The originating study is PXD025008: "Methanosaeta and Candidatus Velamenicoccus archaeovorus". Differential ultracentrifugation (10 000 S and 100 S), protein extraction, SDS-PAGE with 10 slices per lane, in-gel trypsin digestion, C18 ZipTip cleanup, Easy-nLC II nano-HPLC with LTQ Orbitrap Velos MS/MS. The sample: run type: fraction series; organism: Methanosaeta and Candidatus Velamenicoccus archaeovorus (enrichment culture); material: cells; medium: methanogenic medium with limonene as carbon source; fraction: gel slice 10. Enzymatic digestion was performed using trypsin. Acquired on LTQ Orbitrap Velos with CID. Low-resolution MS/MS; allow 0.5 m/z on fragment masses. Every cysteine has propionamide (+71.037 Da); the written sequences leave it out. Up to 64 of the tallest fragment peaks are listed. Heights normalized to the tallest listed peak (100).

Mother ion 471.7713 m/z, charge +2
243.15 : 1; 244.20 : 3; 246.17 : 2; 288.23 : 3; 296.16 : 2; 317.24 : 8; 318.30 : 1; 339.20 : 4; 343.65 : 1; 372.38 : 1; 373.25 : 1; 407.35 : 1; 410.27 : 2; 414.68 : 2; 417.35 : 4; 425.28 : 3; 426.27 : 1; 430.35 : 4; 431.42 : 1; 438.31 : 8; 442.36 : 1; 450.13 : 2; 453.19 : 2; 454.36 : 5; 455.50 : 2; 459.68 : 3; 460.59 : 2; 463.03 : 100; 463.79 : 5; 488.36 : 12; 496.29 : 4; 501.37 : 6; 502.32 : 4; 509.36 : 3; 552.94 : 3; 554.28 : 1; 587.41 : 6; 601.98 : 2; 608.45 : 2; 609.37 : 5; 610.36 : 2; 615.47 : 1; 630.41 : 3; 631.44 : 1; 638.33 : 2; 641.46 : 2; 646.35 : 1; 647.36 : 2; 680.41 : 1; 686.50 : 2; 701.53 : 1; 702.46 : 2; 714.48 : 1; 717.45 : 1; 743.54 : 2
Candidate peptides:
1. QALEAIAAR (secure, 99%)
Formula: C40H71N13O13
Calculated mass: 941.5294 Da
Precursor mass error: -1.5 ppm
Share of listed intensity explained: 57%
Measured neutral mass: 941.528 Da
Peak identities:
- 317.24: y3+
- 430.35: y4+
- 501.37: y5+
- 630.41: y6+
- 743.54: y7+
- 425.28: b4-NH3+
- 496.29: b5-NH3+
- 609.37: b6-NH3+
- 463.03: precursor-H2O++
- 426.27: b4-NH3+ isotope
- 431.42: y4+ isotope
- 610.36: b6-NH3+ isotope
- 631.44: y6+ isotope